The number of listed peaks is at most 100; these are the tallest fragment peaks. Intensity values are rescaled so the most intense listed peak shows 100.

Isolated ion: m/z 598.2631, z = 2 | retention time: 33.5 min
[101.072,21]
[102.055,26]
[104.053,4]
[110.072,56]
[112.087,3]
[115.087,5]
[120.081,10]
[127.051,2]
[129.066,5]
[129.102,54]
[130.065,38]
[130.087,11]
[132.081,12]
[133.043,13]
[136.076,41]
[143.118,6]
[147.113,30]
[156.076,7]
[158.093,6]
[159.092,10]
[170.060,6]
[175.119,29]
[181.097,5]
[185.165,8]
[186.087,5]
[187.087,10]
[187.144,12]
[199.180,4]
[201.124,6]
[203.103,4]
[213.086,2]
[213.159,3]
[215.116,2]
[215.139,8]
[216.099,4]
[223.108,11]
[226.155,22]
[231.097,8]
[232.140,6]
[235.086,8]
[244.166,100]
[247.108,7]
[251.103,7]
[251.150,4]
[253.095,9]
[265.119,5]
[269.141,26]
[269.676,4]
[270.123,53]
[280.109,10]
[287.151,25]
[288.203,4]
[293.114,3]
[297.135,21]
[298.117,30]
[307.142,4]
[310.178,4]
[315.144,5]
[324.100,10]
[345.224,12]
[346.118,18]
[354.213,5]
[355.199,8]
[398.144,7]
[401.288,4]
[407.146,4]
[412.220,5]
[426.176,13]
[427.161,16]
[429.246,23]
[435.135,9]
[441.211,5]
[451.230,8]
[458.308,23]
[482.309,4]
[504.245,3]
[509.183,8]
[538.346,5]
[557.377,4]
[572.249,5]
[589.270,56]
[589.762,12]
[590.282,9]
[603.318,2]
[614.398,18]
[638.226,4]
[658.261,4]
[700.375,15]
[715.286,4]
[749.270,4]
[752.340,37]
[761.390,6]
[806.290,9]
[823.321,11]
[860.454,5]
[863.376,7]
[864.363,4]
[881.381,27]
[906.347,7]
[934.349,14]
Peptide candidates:
1. QWEYC[Carbamidomethyl]GQPK (0.99)
Theoretical neutral mass: 1194.5128 Da; Matched intensity: 54%; Species: Homo sapiens; Precursor neutral mass: 1194.512 Da
Explained peaks: 147.11 (y1) | 244.17 (y2) | 429.25 (y4) | 589.27 (y5) | 752.34 (y6) | 881.38 (y7) | 315.14 (b2) | 129.10 (y1-H2O) | 130.09 (y1-NH3) | 226.16 (y2-H2O) | 354.21 (y3-H2O) | 355.20 (y3-NH3) | 412.22 (y4-NH3) | 572.25 (y5-NH3) | 863.38 (y7-H2O) | 864.36 (y7-NH3) | 297.14 (b2-H2O) | 298.12 (b2-NH3) | 426.18 (b3-H2O) | 427.16 (b3-NH3) | 749.27 (b5-H2O) | 806.29 (b6-H2O) | 934.35 (b7-H2O) | 101.07 (a1) | 287.15 (a2) | 158.09 (int GQ-CO) | 186.09 (int GQ) | 265.12 (int EY-CO) | 293.11 (int EY) | 324.10 (int YC[Carbamidomethyl]) | 346.12 (int C[Carbamidomethyl]GQ) | 509.18 (int YC[Carbamidomethyl]GQ) | 102.06 (E immonium) | 133.04 (C(cam) immonium) | 136.08 (Y immonium) | 159.09 (W immonium)

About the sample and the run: Sample from Homo sapiens. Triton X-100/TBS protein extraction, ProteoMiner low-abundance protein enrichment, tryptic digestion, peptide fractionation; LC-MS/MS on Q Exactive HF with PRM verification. Recorded for this sample: material: liver tissue; method: LC-MS/MS, Q Exactive HF. The sample was digested using trypsin. Which fragmentation method? HCD.